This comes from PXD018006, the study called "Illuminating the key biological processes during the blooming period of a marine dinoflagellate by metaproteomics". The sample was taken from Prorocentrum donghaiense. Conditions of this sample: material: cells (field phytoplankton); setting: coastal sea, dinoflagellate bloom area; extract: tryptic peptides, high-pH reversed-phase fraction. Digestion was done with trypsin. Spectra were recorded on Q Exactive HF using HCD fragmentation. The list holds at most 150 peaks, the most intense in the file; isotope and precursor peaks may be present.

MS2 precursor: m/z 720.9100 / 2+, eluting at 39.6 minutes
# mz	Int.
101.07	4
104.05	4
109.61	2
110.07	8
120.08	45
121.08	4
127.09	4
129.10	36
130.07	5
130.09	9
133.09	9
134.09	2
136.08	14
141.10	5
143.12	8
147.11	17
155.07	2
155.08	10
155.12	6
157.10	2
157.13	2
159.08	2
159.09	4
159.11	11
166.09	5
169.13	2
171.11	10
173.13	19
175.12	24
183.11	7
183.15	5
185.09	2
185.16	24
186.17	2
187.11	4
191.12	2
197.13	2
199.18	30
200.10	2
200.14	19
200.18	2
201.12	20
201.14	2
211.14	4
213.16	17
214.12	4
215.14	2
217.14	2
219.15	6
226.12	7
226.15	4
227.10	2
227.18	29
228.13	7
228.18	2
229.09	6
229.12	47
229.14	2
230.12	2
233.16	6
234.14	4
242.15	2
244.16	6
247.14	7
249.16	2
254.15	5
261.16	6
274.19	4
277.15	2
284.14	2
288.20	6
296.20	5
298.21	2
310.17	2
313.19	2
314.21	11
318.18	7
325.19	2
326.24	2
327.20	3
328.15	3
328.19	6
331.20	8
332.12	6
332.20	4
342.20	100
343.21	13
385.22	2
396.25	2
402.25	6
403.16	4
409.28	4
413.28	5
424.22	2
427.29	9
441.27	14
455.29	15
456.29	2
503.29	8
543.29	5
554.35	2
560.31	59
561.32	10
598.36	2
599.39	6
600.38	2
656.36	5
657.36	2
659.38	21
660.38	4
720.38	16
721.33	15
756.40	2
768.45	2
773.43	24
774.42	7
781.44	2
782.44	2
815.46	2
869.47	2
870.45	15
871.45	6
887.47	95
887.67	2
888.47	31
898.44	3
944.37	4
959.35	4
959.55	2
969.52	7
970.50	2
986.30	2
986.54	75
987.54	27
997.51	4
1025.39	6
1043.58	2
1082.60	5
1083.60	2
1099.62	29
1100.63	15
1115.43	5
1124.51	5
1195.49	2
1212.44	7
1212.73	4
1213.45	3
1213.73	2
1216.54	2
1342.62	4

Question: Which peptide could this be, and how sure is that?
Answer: LDILVNNVGTNLR (confidence 99%)

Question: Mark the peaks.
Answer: 129.10 is internal-VG-CO, 157.10 is internal-VG, 159.08 is internal-GT, 175.12 is y1, 185.16 is internal-LV-CO, 186.17 is internal-LV-CO 13C, 199.18 is internal-IL-CO, 200.14 is internal-NL-CO, 200.18 is internal-IL-CO 13C, 201.12 is a2, 201.14 is internal-NL-CO 13C, 213.16 is internal-LV, 214.12 is internal-VN, 227.18 is internal-IL, 228.13 is internal-NL, 229.09 is internal-NN, 229.12 is b2, 230.12 is b2 13C, 288.20 is y2, 314.21 is a3, 326.24 is internal-ILV, 327.20 is internal-LVN, 342.20 is b3, 343.21 is b3 13C, 385.22 is y3-NH3, 402.25 is y3, 427.29 is a4, 441.27 is internal-DILV, 455.29 is b4, 456.29 is b4 13C, 503.29 is y4, 543.29 is y5-NH3, 554.35 is b5, 560.31 is y5, 561.32 is y5 13C, 659.38 is y6, 660.38 is y6 13C, 756.40 is y7-NH3, 773.43 is y7, 782.44 is b7, 870.45 is y8-NH3, 871.45 is y8-NH3 13C, 887.47 is y8, 888.47 is y8 13C, 969.52 is y9-NH3, 986.54 is y9, 987.54 is y9 13C, 1082.60 is y10-NH3, 1083.60 is y10-NH3 13C, 1099.62 is y10, 1100.63 is y10 13C

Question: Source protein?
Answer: Uncharacterized protein (PCOR1329_LOCUS36375, A0ABN9T8Y0, Prorocentrum cordatum), residues 139 to 151.

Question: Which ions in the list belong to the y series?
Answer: y1, y2, y3, y4, y5, y6, y7, y8, y9 and y10.

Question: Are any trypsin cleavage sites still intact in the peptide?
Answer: Count: 0.